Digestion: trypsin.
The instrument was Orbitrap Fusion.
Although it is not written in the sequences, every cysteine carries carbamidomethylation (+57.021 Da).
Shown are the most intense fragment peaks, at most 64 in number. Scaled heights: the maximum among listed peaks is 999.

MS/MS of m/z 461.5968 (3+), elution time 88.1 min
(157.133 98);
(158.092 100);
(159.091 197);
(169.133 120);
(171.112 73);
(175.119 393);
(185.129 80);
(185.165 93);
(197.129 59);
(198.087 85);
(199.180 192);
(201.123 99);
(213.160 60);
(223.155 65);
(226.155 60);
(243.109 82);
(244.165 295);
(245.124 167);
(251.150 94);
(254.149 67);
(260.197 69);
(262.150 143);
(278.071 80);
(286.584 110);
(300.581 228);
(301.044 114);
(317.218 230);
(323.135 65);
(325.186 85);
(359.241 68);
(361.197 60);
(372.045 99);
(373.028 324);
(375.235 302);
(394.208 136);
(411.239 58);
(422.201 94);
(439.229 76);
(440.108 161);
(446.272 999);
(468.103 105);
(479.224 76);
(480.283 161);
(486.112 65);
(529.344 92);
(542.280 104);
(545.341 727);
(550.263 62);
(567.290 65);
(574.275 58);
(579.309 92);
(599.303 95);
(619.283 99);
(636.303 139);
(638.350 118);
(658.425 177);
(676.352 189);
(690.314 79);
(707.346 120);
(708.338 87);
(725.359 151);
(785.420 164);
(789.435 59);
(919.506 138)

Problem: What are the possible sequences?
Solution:
1. QNPVGASALVALSR	99%

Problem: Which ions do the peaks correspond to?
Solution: 446.272 = y4, 545.341 = y5, 175.119 = y1, 375.235 = y3, 658.425 = y6, 245.124 = y2-NH3, 725.359 = b8, 262.150 = y2, 919.506 = b10-H2O, 169.133 = PV-CO internal, 707.346 = b8-H2O, 158.092 = y1-NH3, 201.123 = LS internal, 157.133 = AL-CO internal, 422.201 = b4-NH3, 185.165 = LV-CO internal, 708.338 = b8-NH3, 325.186 = PVGA internal, 243.109 = b2, 185.129 = AL internal, 479.224 = b5-NH3, 439.229 = b4, 171.112 = VA internal, 254.149 = PVG internal, 323.135 = b3-NH3, 567.290 = b6, 550.263 = b6-NH3, 213.160 = LV internal, 197.129 = PV internal

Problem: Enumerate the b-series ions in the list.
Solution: b2, b4, b6 and b8.

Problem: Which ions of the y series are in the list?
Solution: y1, y2, y3, y4, y5 and y6.

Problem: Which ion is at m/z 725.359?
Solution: The ion observed at m/z 725.359 is b8. It represents the first 8 residues (QNPVGASA), charge 1+.

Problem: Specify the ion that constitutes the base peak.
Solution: The ion y4 gives the peak at m/z 446.272; it corresponds to the last 4 residues (ALSR), charge 1+.